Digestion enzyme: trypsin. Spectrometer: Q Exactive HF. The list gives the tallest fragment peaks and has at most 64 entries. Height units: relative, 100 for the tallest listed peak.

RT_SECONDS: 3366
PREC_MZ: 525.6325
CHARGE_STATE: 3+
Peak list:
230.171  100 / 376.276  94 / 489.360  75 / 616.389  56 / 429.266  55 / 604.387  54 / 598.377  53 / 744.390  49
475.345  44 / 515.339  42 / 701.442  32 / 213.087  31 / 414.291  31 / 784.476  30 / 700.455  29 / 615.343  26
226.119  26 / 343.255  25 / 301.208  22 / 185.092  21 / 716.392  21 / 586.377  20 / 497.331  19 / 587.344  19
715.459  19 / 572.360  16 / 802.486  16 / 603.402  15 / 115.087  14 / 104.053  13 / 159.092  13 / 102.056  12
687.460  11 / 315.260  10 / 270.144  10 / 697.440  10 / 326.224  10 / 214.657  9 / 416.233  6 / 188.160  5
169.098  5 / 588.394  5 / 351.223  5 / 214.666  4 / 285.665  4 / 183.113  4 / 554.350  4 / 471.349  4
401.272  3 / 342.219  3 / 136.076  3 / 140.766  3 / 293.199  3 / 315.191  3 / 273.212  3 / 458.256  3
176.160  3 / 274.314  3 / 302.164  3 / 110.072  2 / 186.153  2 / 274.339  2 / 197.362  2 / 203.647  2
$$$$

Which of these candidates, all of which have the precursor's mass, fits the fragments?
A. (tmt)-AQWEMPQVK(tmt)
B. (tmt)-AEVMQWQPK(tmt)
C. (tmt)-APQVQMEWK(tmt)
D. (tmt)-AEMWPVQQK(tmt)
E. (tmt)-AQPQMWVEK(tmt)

A, peptide (tmt)-AQWEMPQVK(tmt). Matches among the b and y ions: 8 for A, 2 for B, 2 for C, 2 for D and 4 for E.

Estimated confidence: 99%
Peak identities:
imm E	102.056
imm M	104.053
imm W	159.092
whole tag	230.171
a1	273.212
b1	301.208
y4-NH3++	342.219
y1	376.276
a2	401.272
b2	429.266
y2	475.345
y3-NH3	586.377
y3	603.402
b3	615.343
y4	700.455
a4	716.392
b4	744.390
Probable second peptide in the scan: (tmt)-LATTVSAPDLK(tmt)/3 at m/z 525.33, with b2 414.291, y2 489.360, b3 515.339, y3 604.387, b4 616.389, y4 701.442, b5 715.459, b6 802.486